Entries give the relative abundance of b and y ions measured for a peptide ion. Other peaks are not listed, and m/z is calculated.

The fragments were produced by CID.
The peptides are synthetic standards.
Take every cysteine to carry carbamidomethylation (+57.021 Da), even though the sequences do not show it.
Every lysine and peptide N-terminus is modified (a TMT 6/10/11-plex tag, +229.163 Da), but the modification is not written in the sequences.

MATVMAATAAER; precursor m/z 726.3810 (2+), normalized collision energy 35
m/z 304.162 | y 20 | ion y2
m/z 361.211 | y 610 | ion b1
m/z 375.199 | y 50 | ion y3
m/z 432.248 | y 390 | ion b2
m/z 446.236 | y 110 | ion y4
m/z 533.295 | y 500 | ion b3
m/z 547.283 | y 100 | ion y5
m/z 618.321 | y 240 | ion y6
m/z 632.364 | y 700 | ion b4
m/z 689.358 | y 390 | ion y7
m/z 763.404 | y 690 | ion b5
m/z 820.398 | y 760 | ion y8
m/z 834.442 | y 490 | ion b6
m/z 905.479 | y 480 | ion b7
m/z 919.467 | y 530 | ion y9
m/z 1006.526 | y 230 | ion b8
m/z 1020.514 | y 780 | ion y10
m/z 1077.563 | y 90 | ion b9
m/z 1091.551 | y 1000 | ion y11
m/z 1148.600 | y 200 | ion b10
m/z 1277.643 | y 340 | ion b11

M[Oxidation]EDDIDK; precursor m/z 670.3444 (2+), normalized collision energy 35
m/z 376.276 | y 1000 | ion y1
m/z 377.206 | y 170 | ion b1
m/z 491.303 | y 70 | ion y2
m/z 506.248 | y 80 | ion b2
m/z 604.387 | y 650 | ion y3
m/z 621.275 | y 370 | ion b3
m/z 719.414 | y 530 | ion y4
m/z 736.302 | y 360 | ion b4
m/z 834.441 | y 130 | ion y5
m/z 849.386 | y 50 | ion b5
m/z 963.483 | y 110 | ion y6
m/z 964.413 | y 810 | ion b6

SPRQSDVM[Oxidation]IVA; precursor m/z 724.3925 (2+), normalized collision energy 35
m/z 317.202 | y 30 | ion b1
m/z 450.740 | y 440 | ion b6(2+)
m/z 500.275 | y 70 | ion b7(2+)
m/z 548.311 | y 10 | ion y5
m/z 566.295 | y 30 | ion y10(2+)
m/z 570.356 | y 20 | ion b3
m/z 573.792 | y 250 | ion b8(2+)
m/z 630.334 | y 360 | ion b9(2+)
m/z 679.869 | y 1000 | ion b10(2+)
m/z 900.474 | y 100 | ion b6
m/z 999.542 | y 40 | ion b7
m/z 1131.583 | y 50 | ion y10
m/z 1146.578 | y 40 | ion b8
m/z 1259.661 | y 20 | ion b9

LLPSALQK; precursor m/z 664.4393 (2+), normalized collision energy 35
m/z 343.254 | y 430 | ion b1
m/z 376.276 | y 150 | ion y1
m/z 436.774 | y 20 | ion y6(2+)
m/z 456.338 | y 650 | ion b2
m/z 493.316 | y 50 | ion y7(2+)
m/z 504.334 | y 100 | ion y2
m/z 617.418 | y 90 | ion y3
m/z 640.423 | y 30 | ion b4
m/z 688.456 | y 40 | ion y4
m/z 711.460 | y 60 | ion b5
m/z 775.488 | y 40 | ion y5
m/z 824.544 | y 50 | ion b6
m/z 872.540 | y 1000 | ion y6
m/z 952.603 | y 60 | ion b7
m/z 985.624 | y 240 | ion y7

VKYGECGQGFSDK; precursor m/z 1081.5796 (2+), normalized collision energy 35
m/z 329.239 | y 20 | ion b1
m/z 376.276 | y 490 | ion y1
m/z 491.303 | y 60 | ion y2
m/z 578.335 | y 150 | ion y3
m/z 598.331 | y 20 | ion b6(2+)
m/z 626.842 | y 10 | ion b7(2+)
m/z 686.497 | y 300 | ion b2
m/z 690.871 | y 10 | ion b8(2+)
m/z 719.382 | y 30 | ion b9(2+)
m/z 725.403 | y 40 | ion y4
m/z 782.425 | y 200 | ion y5
m/z 792.916 | y 40 | ion b10(2+)
m/z 836.432 | y 20 | ion b11(2+)
m/z 849.560 | y 140 | ion b3
m/z 893.945 | y 460 | ion b12(2+)
m/z 906.581 | y 50 | ion b4
m/z 910.483 | y 20 | ion y6
m/z 917.464 | y 410 | ion y12(2+)
m/z 967.505 | y 200 | ion y7
m/z 1035.624 | y 260 | ion b5
m/z 1127.535 | y 170 | ion y8
m/z 1195.655 | y 90 | ion b6
m/z 1252.676 | y 40 | ion b7
m/z 1256.578 | y 40 | ion y9
m/z 1313.599 | y 270 | ion y10
m/z 1380.735 | y 170 | ion b8
m/z 1437.756 | y 90 | ion b9
m/z 1476.663 | y 230 | ion y11
m/z 1584.824 | y 130 | ion b10
m/z 1671.856 | y 40 | ion b11
m/z 1786.883 | y 1000 | ion b12
m/z 1833.921 | y 100 | ion y12

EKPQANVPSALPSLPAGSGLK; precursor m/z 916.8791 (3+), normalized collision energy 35
m/z 359.213 | y 10 | ion b1
m/z 376.276 | y 20 | ion y1
m/z 429.766 | y 60 | ion y7(2+)
m/z 471.295 | y 20 | ion b4(2+)
m/z 486.308 | y 10 | ion y8(2+)
m/z 489.360 | y 10 | ion y2
m/z 506.813 | y 10 | ion b5(2+)
m/z 546.381 | y 30 | ion y3
m/z 563.835 | y 240 | ion b6(2+)
m/z 578.350 | y 150 | ion y10(2+)
m/z 613.369 | y 150 | ion b7(2+)
m/z 633.413 | y 20 | ion y4
m/z 634.892 | y 30 | ion y11(2+)
m/z 661.895 | y 10 | ion b8(2+)
m/z 690.435 | y 60 | ion y5
m/z 705.411 | y 70 | ion b9(2+)
m/z 716.471 | y 20 | ion b2
m/z 740.930 | y 470 | ion b10(2+)
m/z 761.472 | y 30 | ion y6
m/z 762.453 | y 150 | ion y14(2+)
m/z 797.472 | y 1000 | ion b11(2+)
m/z 845.998 | y 20 | ion b12(2+)
m/z 858.525 | y 570 | ion y7
m/z 889.514 | y 70 | ion b13(2+)
m/z 946.056 | y 210 | ion b14(2+)
m/z 971.609 | y 30 | ion y8
m/z 1030.101 | y 20 | ion b16(2+)
m/z 1058.641 | y 40 | ion y9
m/z 1126.662 | y 20 | ion b6
m/z 1155.693 | y 660 | ion y10
m/z 1187.181 | y 30 | ion b20(2+)
m/z 1195.712 | y 20 | ion y20(2+)
m/z 1225.730 | y 180 | ion b7
m/z 1268.778 | y 60 | ion y11
m/z 1339.815 | y 10 | ion y12
m/z 1426.847 | y 10 | ion y13
m/z 1480.852 | y 20 | ion b10
m/z 1523.899 | y 120 | ion y14
m/z 1593.937 | y 120 | ion b11
m/z 1891.105 | y 10 | ion b14

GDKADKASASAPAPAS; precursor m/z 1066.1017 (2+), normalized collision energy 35
m/z 402.219 | y 50 | ion b2
m/z 442.230 | y 50 | ion y5
m/z 513.267 | y 20 | ion y6
m/z 600.299 | y 10 | ion y7
m/z 686.867 | y 20 | ion y13(2+)
m/z 730.937 | y 90 | ion b8(2+)
m/z 758.368 | y 20 | ion y9
m/z 759.477 | y 30 | ion b3
m/z 766.456 | y 180 | ion b9(2+)
m/z 809.972 | y 270 | ion b10(2+)
m/z 829.405 | y 10 | ion y10
m/z 830.514 | y 50 | ion b4
m/z 845.491 | y 610 | ion b11(2+)
m/z 865.496 | y 160 | ion y14(2+)
m/z 894.017 | y 190 | ion b12(2+)
m/z 923.010 | y 20 | ion y15(2+)
m/z 929.536 | y 1000 | ion b13(2+)
m/z 945.541 | y 410 | ion b5
m/z 978.062 | y 80 | ion b14(2+)
m/z 1013.580 | y 360 | ion b15(2+)
m/z 1186.663 | y 200 | ion y11
m/z 1301.690 | y 20 | ion y12
m/z 1302.798 | y 40 | ion b6
m/z 1372.727 | y 20 | ion y13
m/z 1373.836 | y 40 | ion b7
m/z 1460.868 | y 10 | ion b8
m/z 1531.905 | y 50 | ion b9
m/z 1618.937 | y 60 | ion b10
m/z 1689.974 | y 110 | ion b11
m/z 1729.985 | y 30 | ion y14
m/z 1858.064 | y 30 | ion b13

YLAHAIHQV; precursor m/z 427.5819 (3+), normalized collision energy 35
m/z 246.145 | y 66 | ion y2
m/z 248.648 | y 33 | ion y4(2+)
m/z 284.166 | y 22 | ion y5(2+)
m/z 352.696 | y 154 | ion y6(2+)
m/z 357.710 | y 374 | ion b4(2+)
m/z 383.204 | y 77 | ion y3
m/z 388.214 | y 33 | ion y7(2+)
m/z 393.234 | y 341 | ion b1
m/z 449.771 | y 143 | ion b6(2+)
m/z 496.288 | y 99 | ion y4
m/z 506.318 | y 66 | ion b2
m/z 518.300 | y 1000 | ion b7(2+)
m/z 567.325 | y 253 | ion y5
m/z 577.355 | y 385 | ion b3
m/z 582.330 | y 275 | ion b8(2+)
m/z 704.384 | y 22 | ion y6
m/z 714.414 | y 11 | ion b4
m/z 785.451 | y 22 | ion b5
m/z 898.535 | y 132 | ion b6

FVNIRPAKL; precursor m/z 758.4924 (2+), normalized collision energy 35
m/z 377.239 | y 260 | ion b1
m/z 407.279 | y 10 | ion y5(2+)
m/z 430.271 | y 30 | ion b5(2+)
m/z 463.821 | y 60 | ion y6(2+)
m/z 476.307 | y 170 | ion b2
m/z 489.360 | y 70 | ion y2
m/z 514.316 | y 20 | ion b7(2+)
m/z 520.843 | y 30 | ion y7(2+)
m/z 560.397 | y 30 | ion y3
m/z 570.377 | y 70 | ion y8(2+)
m/z 590.350 | y 240 | ion b3
m/z 657.450 | y 940 | ion y4
m/z 692.945 | y 1000 | ion b8(2+)
m/z 703.434 | y 190 | ion b4
m/z 813.551 | y 140 | ion y5
m/z 859.535 | y 270 | ion b5
m/z 926.635 | y 100 | ion y6
m/z 1027.625 | y 50 | ion b7
m/z 1040.678 | y 200 | ion y7
m/z 1139.746 | y 250 | ion y8

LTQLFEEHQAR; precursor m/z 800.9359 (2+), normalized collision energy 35
m/z 343.254 | y 50 | ion b1
m/z 374.215 | y 10 | ion y3
m/z 444.302 | y 30 | ion b2
m/z 511.274 | y 140 | ion y4
m/z 572.361 | y 60 | ion b3
m/z 614.332 | y 20 | ion b8(2+)
m/z 640.316 | y 80 | ion y5
m/z 678.361 | y 90 | ion b9(2+)
m/z 685.445 | y 70 | ion b4
m/z 713.880 | y 50 | ion b10(2+)
m/z 769.359 | y 1000 | ion y6
m/z 832.513 | y 40 | ion b5
m/z 916.427 | y 80 | ion y7
m/z 961.556 | y 100 | ion b6
m/z 1029.511 | y 50 | ion y8
m/z 1090.598 | y 120 | ion b7
m/z 1157.570 | y 30 | ion y9
m/z 1227.657 | y 20 | ion b8
m/z 1258.617 | y 90 | ion y10
m/z 1355.716 | y 10 | ion b9
m/z 1426.753 | y 30 | ion b10

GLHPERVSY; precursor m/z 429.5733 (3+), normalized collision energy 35
m/z 182.081 | y 20 | ion y1
m/z 269.113 | y 100 | ion y2
m/z 287.192 | y 10 | ion b1
m/z 375.693 | y 1000 | ion y6(2+)
m/z 400.276 | y 170 | ion b2
m/z 509.803 | y 60 | ion b7(2+)
m/z 524.283 | y 20 | ion y4
m/z 537.335 | y 310 | ion b3
m/z 553.319 | y 20 | ion b8(2+)
m/z 653.325 | y 40 | ion y5
m/z 750.378 | y 150 | ion y6

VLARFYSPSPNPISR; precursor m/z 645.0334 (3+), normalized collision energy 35
m/z 262.151 | y 20 | ion y2
m/z 329.239 | y 60 | ion b1
m/z 335.234 | y 120 | ion b4(2+)
m/z 342.195 | y 40 | ion y6(2+)
m/z 375.235 | y 10 | ion y3
m/z 385.711 | y 10 | ion y7(2+)
m/z 408.768 | y 40 | ion b5(2+)
m/z 434.238 | y 30 | ion y8(2+)
m/z 442.323 | y 60 | ion b2
m/z 472.288 | y 310 | ion y4
m/z 477.754 | y 10 | ion y9(2+)
m/z 490.300 | y 100 | ion b6(2+)
m/z 513.360 | y 160 | ion b3
m/z 533.816 | y 150 | ion b7(2+)
m/z 559.285 | y 30 | ion y10(2+)
m/z 582.342 | y 30 | ion b8(2+)
m/z 586.331 | y 60 | ion y5
m/z 625.858 | y 180 | ion b9(2+)
m/z 632.820 | y 100 | ion y11(2+)
m/z 669.461 | y 20 | ion b4
m/z 674.385 | y 10 | ion b10(2+)
m/z 683.383 | y 240 | ion y6
m/z 710.870 | y 20 | ion y12(2+)
m/z 731.406 | y 1000 | ion b11(2+)
m/z 746.389 | y 50 | ion y13(2+)
m/z 770.416 | y 90 | ion y7
m/z 779.933 | y 90 | ion b12(2+)
m/z 802.931 | y 240 | ion y14(2+)
m/z 816.529 | y 10 | ion b5
m/z 836.475 | y 210 | ion b13(2+)
m/z 867.468 | y 400 | ion y8
m/z 879.991 | y 200 | ion b14(2+)
m/z 954.500 | y 100 | ion y9
m/z 979.593 | y 20 | ion b6
m/z 1066.625 | y 30 | ion b7
m/z 1117.564 | y 40 | ion y10
m/z 1250.709 | y 30 | ion b9
m/z 1264.632 | y 50 | ion y11
m/z 1461.805 | y 10 | ion b11

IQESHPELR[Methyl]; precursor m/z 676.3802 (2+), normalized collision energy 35
m/z 302.219 | y 820 | ion y2
m/z 343.254 | y 320 | ion b1
m/z 376.706 | y 40 | ion y6(2+)
m/z 412.727 | y 80 | ion b5(2+)
m/z 431.261 | y 30 | ion y3
m/z 461.253 | y 30 | ion b6(2+)
m/z 471.313 | y 180 | ion b2
m/z 505.257 | y 70 | ion y8(2+)
m/z 525.775 | y 540 | ion b7(2+)
m/z 528.314 | y 250 | ion y4
m/z 582.317 | y 190 | ion b8(2+)
m/z 600.355 | y 400 | ion b3
m/z 665.373 | y 230 | ion y5
m/z 687.387 | y 230 | ion b4
m/z 752.405 | y 240 | ion y6
m/z 824.446 | y 750 | ion b5
m/z 881.448 | y 160 | ion y7
m/z 921.499 | y 10 | ion b6
m/z 1009.506 | y 540 | ion y8
m/z 1050.542 | y 1000 | ion b7
m/z 1163.626 | y 220 | ion b8